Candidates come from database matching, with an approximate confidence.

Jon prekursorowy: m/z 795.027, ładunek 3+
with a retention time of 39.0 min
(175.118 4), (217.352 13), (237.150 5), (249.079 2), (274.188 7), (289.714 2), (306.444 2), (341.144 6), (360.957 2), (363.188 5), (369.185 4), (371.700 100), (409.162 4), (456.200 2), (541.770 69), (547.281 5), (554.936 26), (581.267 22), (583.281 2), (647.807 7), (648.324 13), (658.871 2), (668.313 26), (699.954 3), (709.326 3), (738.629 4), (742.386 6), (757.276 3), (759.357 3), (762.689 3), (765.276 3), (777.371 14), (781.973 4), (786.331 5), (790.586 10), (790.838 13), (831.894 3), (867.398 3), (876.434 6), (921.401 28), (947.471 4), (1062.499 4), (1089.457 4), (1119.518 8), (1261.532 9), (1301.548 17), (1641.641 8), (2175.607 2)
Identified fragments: 175.118 (y1 +R), 237.150 (y4++ +RAA), 742.386 (y7 +PGD), 371.700 (y7++), 541.770 (y11++), 647.807 (y13++ +PD), 831.894 (y16++ +PRD), 1089.457 (b11), 1301.548 (b13 +PD), 363.188 (y7-NH3++), 341.144 (internal-DPGA), 369.185 (internal-DPR), 581.267 (internal-PRDPD)
Putative peptide: (pyro)-QPGDPGADPRDPDPGADPGDRAAR
Certainty: high
Modifications: cyclisation to pyroglutamate on the N-terminus
Chemical formula: C97H147N33O38
Calculated mass: 2382.0585 Da
Cleavages seen: 6 of 23
Taxon: Mus musculus
Order not shown by the fragments: Q1-D8, P9-D11, P12-D13, P14-D17, P18-D20, R21-A23

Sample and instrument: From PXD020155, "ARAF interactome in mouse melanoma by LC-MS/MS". The sample is from Mus musculus. Recorded for this sample: strain: NRAS-mutated mouse melanoma cells; material: cultured melanoma cells; medium: HAM F-12 with 10% fetal bovine serum; extract: anti-ARAF immunoprecipitation, on-bead tryptic digest. Proteolysis was carried out with trypsin. Which instrument and fragmentation? Q Exactive HF-X and HCD.